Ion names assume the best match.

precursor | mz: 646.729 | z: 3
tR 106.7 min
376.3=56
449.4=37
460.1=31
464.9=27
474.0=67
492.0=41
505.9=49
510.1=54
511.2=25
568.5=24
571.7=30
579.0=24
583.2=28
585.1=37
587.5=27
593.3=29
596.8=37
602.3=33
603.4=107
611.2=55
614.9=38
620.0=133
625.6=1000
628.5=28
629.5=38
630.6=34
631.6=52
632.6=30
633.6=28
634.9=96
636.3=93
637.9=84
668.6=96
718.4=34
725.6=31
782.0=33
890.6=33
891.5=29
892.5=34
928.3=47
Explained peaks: y1 = 376.3, y3 = 603.4, y4 = 718.4, y6²⁺ = 464.9, b1 = 587.5, b7²⁺ = 668.6, b8²⁺ = 725.6, b9²⁺ = 782.0
Candidate: (+229.16)-K(+229.16)YM(+15.99)LPLDNLK(+229.16)
ID confidence: 99%
Other possibilities: none close
Modifications: a TMT 6/10/11-plex tag on the N-terminus, a TMT 6/10/11-plex tag on K1, oxidation on M3 and a TMT 6/10/11-plex tag on K10 | Explained intensity: 15% | Bonds covered: 6 of 9 | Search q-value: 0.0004 | Observed mass: 1937.165 Da | Residues the ladder does not order: Y2-L4, P5-L6

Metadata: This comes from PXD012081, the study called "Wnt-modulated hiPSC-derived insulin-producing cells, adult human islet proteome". The specimen is from Homo sapiens. Experimental condition: run type: fraction series; material: hiPSC-derived pancreatic endocrine cells and adult pancreatic islets (mixed in TMT pool); extract: basic pH reversed-phase peptide fraction. Cleaved with trypsin. Instrument = Orbitrap Fusion; fragmentation = CID. Low-resolution MS/MS; allow 0.5 m/z on fragment masses.